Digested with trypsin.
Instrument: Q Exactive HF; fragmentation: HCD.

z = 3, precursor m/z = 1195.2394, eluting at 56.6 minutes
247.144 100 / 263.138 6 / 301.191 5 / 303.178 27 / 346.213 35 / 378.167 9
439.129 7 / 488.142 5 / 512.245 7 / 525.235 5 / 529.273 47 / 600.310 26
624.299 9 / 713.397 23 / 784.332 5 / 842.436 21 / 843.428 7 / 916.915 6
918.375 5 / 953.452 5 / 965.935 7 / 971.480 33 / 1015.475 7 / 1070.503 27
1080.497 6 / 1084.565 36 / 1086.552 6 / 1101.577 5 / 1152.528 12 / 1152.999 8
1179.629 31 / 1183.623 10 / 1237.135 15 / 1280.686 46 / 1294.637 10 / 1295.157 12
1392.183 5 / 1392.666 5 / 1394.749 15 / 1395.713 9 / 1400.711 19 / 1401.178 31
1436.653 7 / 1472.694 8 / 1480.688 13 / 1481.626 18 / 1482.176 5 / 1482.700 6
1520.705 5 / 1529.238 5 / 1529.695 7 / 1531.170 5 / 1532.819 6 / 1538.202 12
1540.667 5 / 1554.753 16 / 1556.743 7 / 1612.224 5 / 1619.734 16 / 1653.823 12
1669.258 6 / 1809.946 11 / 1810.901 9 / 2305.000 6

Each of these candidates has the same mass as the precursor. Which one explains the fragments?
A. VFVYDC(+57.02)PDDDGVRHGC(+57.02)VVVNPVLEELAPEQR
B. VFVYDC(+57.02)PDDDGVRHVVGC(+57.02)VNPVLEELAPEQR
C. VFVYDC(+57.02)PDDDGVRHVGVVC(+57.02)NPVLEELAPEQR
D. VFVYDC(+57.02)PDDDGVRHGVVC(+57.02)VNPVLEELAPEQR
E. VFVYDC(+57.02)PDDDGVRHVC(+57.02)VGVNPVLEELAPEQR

The peptide is VFVYDC(+57.02)PDDDGVRHVGVVC(+57.02)NPVLEELAPEQR (C). In terms of matched b and y ions, the counts are 24 for A, 27 for B, 29 for C, 26 for D and 25 for E.

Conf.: almost certain
Ions assigned: 247.144 = b2, 263.138 = internal-VY, 303.178 = y2, 346.213 = b3, 378.167 = internal-VYD, 439.129 = internal-YDC(+57.02), 488.142 = internal-DC(+57.02)PD, 512.245 = y4-NH3, 525.235 = internal-FVYD, 529.273 = y4, 600.310 = y5, 624.299 = b5, 713.397 = y6, 784.332 = b6, 842.436 = y7, 953.452 = y8-H2O, 965.935 = b17(2+), 971.480 = y8, 1015.475 = b18(2+), 1084.565 = y9, 1101.577 = y19(2+), 1152.528 = b20(2+), 1179.629 = y21(2+), 1183.623 = y10, 1237.135 = y22(2+), 1280.686 = y11, 1294.637 = y23(2+), 1392.183 = y25-NH3(2+), 1394.749 = y12, 1400.711 = y25(2+), 1480.688 = y26(2+), 1529.238 = y27-H2O(2+), 1529.695 = y27-NH3(2+), 1538.202 = y27(2+), 1554.753 = y13, 1619.734 = y28(2+), 1653.823 = y14, 1669.258 = y29(2+), 1809.946 = y16